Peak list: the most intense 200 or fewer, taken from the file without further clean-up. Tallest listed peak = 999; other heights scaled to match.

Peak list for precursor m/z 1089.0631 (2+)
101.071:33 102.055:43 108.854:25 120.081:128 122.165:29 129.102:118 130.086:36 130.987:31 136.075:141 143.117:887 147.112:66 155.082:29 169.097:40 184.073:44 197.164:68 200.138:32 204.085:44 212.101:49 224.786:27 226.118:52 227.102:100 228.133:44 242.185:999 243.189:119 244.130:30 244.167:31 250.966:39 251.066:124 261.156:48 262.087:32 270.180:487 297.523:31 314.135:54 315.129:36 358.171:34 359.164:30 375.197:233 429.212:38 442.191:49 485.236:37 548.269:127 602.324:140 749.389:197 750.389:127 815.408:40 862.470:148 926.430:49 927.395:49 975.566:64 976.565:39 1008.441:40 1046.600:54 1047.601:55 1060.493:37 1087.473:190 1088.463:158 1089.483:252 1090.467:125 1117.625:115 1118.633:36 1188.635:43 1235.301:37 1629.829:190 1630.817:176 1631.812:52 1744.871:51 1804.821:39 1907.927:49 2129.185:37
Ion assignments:
y1 147.112
y2 261.156
y3 375.197
y5 602.324
y6 749.389
y7 862.470
y8 975.566
y9 1046.600
y10 1117.625
y15 1629.829
y16 1744.871
y17 1907.927
b2 270.180
b4 548.269
b9 1060.493
y1-H2O 129.102
y1-NH3 130.086
y2-NH3 244.130
y3-NH3 358.171
a1 143.117
a2 242.185
int. NI-CO 200.138
int. PE 227.102
int. NI 228.133
int. PES 314.135
int. PESQ 442.191
imm Q 101.071
imm E 102.055
imm F 120.081
imm Y 136.075
a2 isotope 243.189
y6 isotope 750.389
y8 isotope 976.565
y9 isotope 1047.601
y10 isotope 1118.633
Candidate: [Carbamidomethyl]-LVYDPESQAAALIFNINNK (0.70)
Neutral mass: 2176.112 Da

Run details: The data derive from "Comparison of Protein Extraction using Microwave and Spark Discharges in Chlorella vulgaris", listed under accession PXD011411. The material is from Chlorella vulgaris. Experimental condition: material: whole cells; treatment: spark discharge; extract: pellet; time: directly processed. Digested with trypsin. Instrument: Q Exactive (fragmentation by HCD).